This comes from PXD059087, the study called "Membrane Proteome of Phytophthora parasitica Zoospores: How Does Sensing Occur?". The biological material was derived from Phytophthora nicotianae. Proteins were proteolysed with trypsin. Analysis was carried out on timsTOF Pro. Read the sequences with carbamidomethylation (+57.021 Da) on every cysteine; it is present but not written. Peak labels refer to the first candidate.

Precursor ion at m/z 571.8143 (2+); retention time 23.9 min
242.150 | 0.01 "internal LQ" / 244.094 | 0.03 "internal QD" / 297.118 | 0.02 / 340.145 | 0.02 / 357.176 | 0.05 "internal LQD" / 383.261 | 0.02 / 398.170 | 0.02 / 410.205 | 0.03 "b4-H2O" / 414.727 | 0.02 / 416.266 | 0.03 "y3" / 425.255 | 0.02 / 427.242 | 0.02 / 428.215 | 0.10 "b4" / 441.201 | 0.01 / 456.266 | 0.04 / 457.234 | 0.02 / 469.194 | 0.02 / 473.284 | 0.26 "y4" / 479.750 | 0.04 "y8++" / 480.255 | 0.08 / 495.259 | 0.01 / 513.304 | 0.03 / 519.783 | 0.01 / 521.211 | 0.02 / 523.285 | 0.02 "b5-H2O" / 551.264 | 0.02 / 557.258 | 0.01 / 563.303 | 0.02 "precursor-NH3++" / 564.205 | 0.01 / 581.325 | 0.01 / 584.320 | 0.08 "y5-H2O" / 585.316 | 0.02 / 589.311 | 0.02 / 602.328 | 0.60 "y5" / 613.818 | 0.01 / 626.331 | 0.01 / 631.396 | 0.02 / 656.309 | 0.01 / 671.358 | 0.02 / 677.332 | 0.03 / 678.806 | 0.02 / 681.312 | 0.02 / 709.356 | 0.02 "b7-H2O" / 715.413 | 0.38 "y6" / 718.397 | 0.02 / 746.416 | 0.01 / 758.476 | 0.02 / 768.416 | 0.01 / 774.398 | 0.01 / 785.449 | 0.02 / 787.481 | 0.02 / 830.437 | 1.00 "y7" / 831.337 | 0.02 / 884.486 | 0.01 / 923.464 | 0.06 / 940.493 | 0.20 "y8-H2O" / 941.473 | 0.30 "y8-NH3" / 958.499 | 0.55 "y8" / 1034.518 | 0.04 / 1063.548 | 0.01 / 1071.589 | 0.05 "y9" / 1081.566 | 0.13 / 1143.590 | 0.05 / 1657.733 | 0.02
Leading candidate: ALQDLEGQLR
How sure: very strong
Next best: none found
Chemical formula: C48H83N15O17 | Mass error: +4.3 ppm | Cleavages seen: 7 of 9 | Neutral mass: 1141.614 Da | Residues the ladder does not order: Q8-R10